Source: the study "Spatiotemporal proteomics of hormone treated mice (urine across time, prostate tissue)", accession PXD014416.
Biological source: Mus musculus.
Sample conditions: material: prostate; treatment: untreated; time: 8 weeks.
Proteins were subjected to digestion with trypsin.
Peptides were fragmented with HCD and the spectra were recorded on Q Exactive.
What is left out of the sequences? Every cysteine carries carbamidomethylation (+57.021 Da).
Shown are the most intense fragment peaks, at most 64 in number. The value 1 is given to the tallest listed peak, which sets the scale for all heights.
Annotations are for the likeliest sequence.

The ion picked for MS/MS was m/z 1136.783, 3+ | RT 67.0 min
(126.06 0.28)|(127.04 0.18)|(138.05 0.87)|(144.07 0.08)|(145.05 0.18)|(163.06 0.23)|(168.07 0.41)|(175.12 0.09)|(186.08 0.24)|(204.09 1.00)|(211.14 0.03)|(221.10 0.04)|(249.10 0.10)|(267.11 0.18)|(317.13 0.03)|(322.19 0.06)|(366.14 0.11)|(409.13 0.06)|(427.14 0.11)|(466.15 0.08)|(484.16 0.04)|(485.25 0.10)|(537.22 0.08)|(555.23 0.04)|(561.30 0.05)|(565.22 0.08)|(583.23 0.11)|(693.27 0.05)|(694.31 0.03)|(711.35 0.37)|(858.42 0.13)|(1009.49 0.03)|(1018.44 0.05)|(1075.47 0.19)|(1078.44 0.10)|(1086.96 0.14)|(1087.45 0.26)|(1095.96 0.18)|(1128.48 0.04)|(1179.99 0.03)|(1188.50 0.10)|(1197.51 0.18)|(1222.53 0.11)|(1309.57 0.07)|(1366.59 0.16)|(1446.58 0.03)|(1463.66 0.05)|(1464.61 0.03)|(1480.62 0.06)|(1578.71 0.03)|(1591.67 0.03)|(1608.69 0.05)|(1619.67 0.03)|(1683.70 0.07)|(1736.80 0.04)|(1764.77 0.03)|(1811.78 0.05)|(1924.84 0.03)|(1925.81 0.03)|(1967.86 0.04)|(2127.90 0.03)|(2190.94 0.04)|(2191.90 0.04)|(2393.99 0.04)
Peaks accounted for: 175.12 = y1 +R, 322.19 = y2 +F, 485.25 = y3 +Y, 711.35 = y5 +PE, 858.42 = y6 +F, 1018.44 = y7 +C, 1075.47 = y8 +G, 1222.53 = y9 +F, 1309.57 = y10 +S, 1366.59 = y11 +G, 1608.69 = y13 +QN, 1764.77 = y15 +GV, 267.11 = b2 +EH, 427.14 = b3 +C, 484.16 = b4 +G, 583.23 = b5 +V, 1591.67 = y13-NH3, 249.10 = b2-H2O, 409.13 = b3-H2O, 466.15 = b4-H2O, 565.22 = b5-H2O, 693.27 = b6-H2O, 138.05 = oxonium HexNAc fragment, 144.07 = oxonium HexNAc fragment, 168.07 = oxonium HexNAc-2H2O, 186.08 = oxonium HexNAc-H2O, 204.09 = oxonium HexNAc, 366.14 = oxonium HexHexNAc, 1095.96 = Y0++, 1197.51 = Y1++, 2393.99 = Y1, 317.13 = int(CGV)
Ranking:
1. EHCGVQN[+1216.4229]GSFGCFPEYFR at M+1 (prob. 0.90)
Modifications: an N-glycan of composition HexNAc2Hex5 on N7; Backbone bonds with an ion: 14 of 17; Protein match: Mucin-2 (Fcgbpl1, E9PVG8); Organism: Mus musculus; Precursor neutral mass: 3407.327 Da (M+1 peak); Order not shown by the fragments: E1-H2, Q6-N7, P14-E15